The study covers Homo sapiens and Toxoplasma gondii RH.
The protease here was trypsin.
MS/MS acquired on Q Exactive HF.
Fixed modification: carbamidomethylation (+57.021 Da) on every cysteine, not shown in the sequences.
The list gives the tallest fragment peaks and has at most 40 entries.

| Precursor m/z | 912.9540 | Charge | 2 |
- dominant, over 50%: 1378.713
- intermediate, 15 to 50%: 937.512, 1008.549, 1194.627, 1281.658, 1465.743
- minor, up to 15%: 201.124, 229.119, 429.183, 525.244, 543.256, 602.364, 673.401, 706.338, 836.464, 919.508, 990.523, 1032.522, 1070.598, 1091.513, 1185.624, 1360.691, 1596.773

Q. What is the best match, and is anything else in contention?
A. EVMSPSWATYASQVIR
Probability correct: 99%

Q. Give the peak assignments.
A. 201.124 a2 | 229.119 b2 | 429.183 b4-H2O | 543.256 int(PSWAT) | 602.364 y5 | 673.401 y6 | 836.464 y7 | 919.508 y8-H2O | 937.512 y8 | 1008.549 y9 | 1194.627 y10 | 1281.658 y11 | 1378.713 y12 | 1465.743 y13 | 1596.773 y14

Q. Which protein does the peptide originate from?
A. Serine hydroxymethyltransferase (BN1205_063010, B9Q6U0, Toxoplasma gondii), residues 435 to 450.

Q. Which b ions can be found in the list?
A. b2.